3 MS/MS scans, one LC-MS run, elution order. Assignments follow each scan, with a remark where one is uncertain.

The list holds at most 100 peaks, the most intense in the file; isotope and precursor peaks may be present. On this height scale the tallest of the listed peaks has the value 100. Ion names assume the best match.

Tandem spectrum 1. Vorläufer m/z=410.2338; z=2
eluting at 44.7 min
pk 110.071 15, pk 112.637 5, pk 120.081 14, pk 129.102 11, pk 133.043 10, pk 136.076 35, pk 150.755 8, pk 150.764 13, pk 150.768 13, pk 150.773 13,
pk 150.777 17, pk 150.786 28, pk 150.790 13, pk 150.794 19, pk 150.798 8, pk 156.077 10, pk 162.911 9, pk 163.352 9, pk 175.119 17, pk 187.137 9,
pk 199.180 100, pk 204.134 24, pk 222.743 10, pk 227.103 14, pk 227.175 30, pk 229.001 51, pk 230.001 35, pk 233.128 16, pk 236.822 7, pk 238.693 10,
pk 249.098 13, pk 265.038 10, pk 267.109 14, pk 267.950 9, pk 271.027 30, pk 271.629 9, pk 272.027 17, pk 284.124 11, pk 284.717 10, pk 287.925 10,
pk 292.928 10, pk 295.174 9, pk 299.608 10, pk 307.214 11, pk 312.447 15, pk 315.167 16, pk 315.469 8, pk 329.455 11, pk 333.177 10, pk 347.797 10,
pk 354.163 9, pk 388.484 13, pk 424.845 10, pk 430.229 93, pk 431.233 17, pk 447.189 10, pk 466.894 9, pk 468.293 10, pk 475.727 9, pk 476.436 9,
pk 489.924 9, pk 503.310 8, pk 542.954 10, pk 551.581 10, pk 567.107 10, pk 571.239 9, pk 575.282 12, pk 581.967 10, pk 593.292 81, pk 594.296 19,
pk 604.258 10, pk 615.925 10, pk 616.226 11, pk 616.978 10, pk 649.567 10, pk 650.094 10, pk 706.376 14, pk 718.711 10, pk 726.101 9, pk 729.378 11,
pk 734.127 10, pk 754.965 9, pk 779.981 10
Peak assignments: 204.134 [y2], 333.177 [y3], 430.229 [y4], 593.292 [y5], 706.376 [y6], 227.175 [b2], 129.102 [y1-H2O], 315.167 [y3-H2O], 575.282 [y5-H2O], 199.180 [a2], 284.124 [internal PEG], 447.189 [internal YPEG], 136.076 [Y immonium], 431.233 [y4+i], 594.296 [y5+i]
Sequences that fit: {"LLYPEGK": "90%"}
Precursor error: -0.9 ppm | Share of listed intensity explained: 37%

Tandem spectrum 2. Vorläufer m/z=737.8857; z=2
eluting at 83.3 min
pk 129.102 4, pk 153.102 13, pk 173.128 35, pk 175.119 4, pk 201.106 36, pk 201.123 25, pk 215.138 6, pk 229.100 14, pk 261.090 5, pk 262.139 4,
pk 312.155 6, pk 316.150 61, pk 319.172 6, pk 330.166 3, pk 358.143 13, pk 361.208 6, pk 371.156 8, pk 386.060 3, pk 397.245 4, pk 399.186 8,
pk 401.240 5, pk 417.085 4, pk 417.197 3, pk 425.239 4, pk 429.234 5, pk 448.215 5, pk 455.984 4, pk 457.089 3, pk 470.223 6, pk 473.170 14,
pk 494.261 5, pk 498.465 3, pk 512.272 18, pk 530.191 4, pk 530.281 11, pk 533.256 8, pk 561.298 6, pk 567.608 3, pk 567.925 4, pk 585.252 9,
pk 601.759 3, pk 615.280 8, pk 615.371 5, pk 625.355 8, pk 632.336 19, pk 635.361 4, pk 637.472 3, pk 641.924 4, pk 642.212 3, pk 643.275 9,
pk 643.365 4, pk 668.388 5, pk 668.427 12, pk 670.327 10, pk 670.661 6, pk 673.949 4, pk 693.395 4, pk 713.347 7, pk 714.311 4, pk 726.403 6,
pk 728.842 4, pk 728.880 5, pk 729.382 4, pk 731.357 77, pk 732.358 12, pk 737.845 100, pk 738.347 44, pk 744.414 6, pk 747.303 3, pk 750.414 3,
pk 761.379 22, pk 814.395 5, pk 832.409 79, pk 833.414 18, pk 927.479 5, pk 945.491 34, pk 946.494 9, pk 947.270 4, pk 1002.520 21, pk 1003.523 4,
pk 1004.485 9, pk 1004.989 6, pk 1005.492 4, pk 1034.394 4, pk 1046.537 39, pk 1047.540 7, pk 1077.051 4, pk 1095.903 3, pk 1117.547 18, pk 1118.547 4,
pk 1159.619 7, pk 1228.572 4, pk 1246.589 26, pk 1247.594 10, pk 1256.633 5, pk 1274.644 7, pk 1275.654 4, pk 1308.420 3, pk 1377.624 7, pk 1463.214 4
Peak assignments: no assignments
Sequences that fit: no peptide assigned

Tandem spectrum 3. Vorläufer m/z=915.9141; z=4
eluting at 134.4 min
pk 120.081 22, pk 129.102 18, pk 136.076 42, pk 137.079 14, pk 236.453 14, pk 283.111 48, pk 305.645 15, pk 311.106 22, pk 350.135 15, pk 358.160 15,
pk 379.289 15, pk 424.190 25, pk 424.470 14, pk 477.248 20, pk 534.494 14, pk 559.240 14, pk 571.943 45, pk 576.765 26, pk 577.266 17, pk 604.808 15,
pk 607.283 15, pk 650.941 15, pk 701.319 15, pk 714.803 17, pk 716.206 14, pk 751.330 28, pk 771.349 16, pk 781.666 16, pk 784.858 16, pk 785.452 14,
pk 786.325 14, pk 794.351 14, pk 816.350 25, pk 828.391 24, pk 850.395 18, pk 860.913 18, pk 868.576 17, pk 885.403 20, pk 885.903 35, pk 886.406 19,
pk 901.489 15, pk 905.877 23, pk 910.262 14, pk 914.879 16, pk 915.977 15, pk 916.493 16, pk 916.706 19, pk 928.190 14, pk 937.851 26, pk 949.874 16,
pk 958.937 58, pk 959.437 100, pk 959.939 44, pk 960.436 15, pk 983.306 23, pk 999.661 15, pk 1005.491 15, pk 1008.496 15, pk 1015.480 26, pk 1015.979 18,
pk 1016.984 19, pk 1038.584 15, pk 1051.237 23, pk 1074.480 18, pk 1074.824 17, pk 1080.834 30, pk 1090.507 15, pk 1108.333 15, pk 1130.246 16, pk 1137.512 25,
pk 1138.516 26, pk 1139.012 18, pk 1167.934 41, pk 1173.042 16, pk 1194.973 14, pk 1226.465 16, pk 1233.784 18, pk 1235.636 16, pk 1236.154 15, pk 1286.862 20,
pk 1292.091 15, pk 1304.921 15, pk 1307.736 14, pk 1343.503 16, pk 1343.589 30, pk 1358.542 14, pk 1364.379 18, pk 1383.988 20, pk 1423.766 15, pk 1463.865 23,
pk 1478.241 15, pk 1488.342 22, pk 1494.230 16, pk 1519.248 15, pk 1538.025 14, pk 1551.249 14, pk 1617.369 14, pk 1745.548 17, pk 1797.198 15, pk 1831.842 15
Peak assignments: no assignments
Sequences that fit: no confident match

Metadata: Taxonomy: Chlamydomonas reinhardtii. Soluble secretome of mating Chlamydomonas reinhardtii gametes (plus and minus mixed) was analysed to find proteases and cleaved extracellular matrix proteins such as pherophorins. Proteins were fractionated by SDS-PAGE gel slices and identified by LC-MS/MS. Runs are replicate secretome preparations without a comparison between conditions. Recorded for this sample: material: soluble secretome of mating gametes; extract: SDS-PAGE gel slice, tryptic digest. Protein digestion was performed with trypsin. Measurements were performed with Orbitrap Fusion as the instrument.